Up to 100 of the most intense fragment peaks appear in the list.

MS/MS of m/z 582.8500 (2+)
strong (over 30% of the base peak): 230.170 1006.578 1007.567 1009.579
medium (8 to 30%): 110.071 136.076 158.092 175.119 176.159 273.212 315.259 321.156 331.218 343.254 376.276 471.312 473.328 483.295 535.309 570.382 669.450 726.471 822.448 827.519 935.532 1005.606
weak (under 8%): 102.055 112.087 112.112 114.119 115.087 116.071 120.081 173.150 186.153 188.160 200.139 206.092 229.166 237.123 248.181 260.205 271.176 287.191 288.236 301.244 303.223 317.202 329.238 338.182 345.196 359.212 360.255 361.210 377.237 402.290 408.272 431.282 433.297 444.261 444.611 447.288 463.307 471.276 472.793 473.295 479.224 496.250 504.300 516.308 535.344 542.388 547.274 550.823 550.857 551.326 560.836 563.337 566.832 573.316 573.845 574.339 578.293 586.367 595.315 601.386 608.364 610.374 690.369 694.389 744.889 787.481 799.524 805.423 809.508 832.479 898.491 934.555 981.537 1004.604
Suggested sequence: [+229.1629]-IQVVGTYR 99%
Mods: a TMT 6/10/11-plex tag on the N-terminus
Calculated mass: 1163.6865 Da
Precursor error: -0.9 ppm
Explained intensity: 40%
Protein: DNA replication licensing factor MCM3 (Mcm3, D3ZFP4)
Protein positions: 235-242
Organism: Rattus norvegicus
Precursor neutral mass: 1163.685 Da
Order not shown by the fragments: none
Ion assignments:
mz,ion
175.119,y1 +R
338.182,y2 +Y
496.250,y4 +GT
595.315,y5 +V
694.389,y6 +V
822.448,y7 +Q
343.254,b1 +[+229.1629]-I
471.312,b2 +Q
570.382,b3 +V
669.450,b4 +V
726.471,b5 +G
827.519,b6 +T
158.092,y1-NH3
321.156,y2-NH3
479.224,y4-NH3
578.293,y5-NH3
805.423,y7-NH3
809.508,b6-H2O
315.259,a1
542.388,a3
799.524,a6
573.845,precursor-H2O++
574.339,precursor-NH3++
112.087,immonium R-NH3
136.076,immonium Y
230.170,cleaved tag

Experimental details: In terms of species, the sample is from Rattus norvegicus. RIPA lysis, TCEP reduction, iodoacetamide alkylation, methanol/chloroform precipitation, trypsin/LysC digestion, TMT10plex labelling and pooling, TiO2 phosphopeptide enrichment; nano RP-LC MS/MS on an LTQ Orbitrap Elite with C18 PepMap columns. Experimental condition: strain: INS-1E; material: cell lysate; medium: Krebs-Ringer bicarbonate HEPES buffer; multiplexed conditions: high glucose 16.7 mM and low glucose 2.5 mM at 5, 30 and 60 min. Protease for the digest: trypsin. Instrument for these spectra: LTQ Orbitrap Elite.